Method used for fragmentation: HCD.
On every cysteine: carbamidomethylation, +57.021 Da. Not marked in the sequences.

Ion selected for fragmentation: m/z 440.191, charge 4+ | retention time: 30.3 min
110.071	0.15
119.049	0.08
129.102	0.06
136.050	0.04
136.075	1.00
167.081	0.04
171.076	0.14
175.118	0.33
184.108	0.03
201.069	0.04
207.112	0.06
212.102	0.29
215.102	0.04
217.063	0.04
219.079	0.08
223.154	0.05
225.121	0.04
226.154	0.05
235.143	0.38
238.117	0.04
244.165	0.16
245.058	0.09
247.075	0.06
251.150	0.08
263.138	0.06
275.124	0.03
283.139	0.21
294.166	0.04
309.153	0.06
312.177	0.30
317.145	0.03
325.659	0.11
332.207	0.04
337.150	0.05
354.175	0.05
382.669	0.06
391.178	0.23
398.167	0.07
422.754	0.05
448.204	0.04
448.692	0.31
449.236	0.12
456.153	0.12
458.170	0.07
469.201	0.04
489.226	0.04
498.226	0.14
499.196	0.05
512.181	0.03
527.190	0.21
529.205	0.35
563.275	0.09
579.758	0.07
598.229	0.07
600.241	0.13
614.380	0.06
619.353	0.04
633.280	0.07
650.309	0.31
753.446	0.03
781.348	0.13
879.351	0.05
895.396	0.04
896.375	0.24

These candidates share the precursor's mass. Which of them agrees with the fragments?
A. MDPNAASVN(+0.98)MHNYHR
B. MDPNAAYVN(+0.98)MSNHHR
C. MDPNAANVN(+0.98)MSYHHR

Candidate B. How many b and y ions match? 7 for A, 17 for B and 9 for C.

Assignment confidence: 0.99
Annotation: 110.071 imm(H), 136.075 imm(Y), 175.118 y1, 184.108 int. PN-CO, 212.102 int. PN, 215.102 int. VN(+0.98), 219.079 a2, 225.121 y3++, 235.143 int. YV-CO, 247.075 b2, 263.138 int. YV, 275.124 int. HH, 283.139 int. PNA, 294.166 y2-H2O, 312.177 y2, 317.145 y5-NH3++, 325.659 y5++, 354.175 int. PNAA, 382.669 y6-NH3++, 391.178 y6++, 398.167 int. DPNA, 448.692 y7++, 449.236 y3, 458.170 b4, 498.226 y8++, 512.181 b5-NH3, 529.205 b5, 563.275 y4, 579.758 y9++, 600.241 b6, 633.280 y5-NH3, 650.309 y5, 781.348 y6, 879.351 y7-NH3, 896.375 y7